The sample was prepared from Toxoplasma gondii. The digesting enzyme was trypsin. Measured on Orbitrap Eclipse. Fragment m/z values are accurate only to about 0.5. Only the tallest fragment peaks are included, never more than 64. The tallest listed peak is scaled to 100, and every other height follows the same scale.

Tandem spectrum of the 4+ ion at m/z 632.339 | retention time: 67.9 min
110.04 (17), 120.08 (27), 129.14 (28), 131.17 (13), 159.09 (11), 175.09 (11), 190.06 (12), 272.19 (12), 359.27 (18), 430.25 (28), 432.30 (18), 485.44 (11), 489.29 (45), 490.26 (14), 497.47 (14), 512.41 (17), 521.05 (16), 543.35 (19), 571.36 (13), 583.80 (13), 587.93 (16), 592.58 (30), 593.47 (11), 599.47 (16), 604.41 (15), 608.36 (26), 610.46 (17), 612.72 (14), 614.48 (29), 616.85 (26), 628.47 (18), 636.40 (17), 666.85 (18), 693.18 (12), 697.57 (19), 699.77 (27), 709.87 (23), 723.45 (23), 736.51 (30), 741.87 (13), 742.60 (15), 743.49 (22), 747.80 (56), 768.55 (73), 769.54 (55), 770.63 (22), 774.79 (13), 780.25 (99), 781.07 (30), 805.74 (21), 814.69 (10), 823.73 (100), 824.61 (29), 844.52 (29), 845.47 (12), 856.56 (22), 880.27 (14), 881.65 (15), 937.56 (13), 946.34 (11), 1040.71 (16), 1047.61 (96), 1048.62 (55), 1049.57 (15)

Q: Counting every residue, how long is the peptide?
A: Residues: 26.

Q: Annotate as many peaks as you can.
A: 175.09 is y1, 432.30 is y4, 489.29 is y5, 636.40 is y6, 723.45 is y7, 1047.61 is y11, 693.18 is y14²⁺, 736.51 is y15²⁺, 780.25 is y16²⁺, 823.73 is y17²⁺, 880.27 is y18²⁺, 159.09 is b2, 272.19 is b3, 497.47 is b5, 610.46 is b6, 697.57 is b7, 768.55 is b8, 881.65 is b9, 946.34 is b20²⁺, 131.17 is a2, 110.04 is H immonium, 120.08 is F immonium, 490.26 is y5 M+1, 1048.62 is y11 M+1

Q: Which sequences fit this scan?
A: SALKPLSALSSSSLHPAGVSFGGAER
Posterior probability: 0.99
Other possibilities: none in contention

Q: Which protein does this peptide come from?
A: Adaptin c-terminal domain-containing protein (TGME49_272600, S8F1V8), residues 1269 to 1294.

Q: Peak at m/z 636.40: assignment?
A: The signal at m/z 636.40 is annotated y6: the last 6 residues (FGGAER), charge 1+.

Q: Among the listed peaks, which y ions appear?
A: y1, y4, y5, y6, y7, y11, y14, y15, y16, y17 and y18.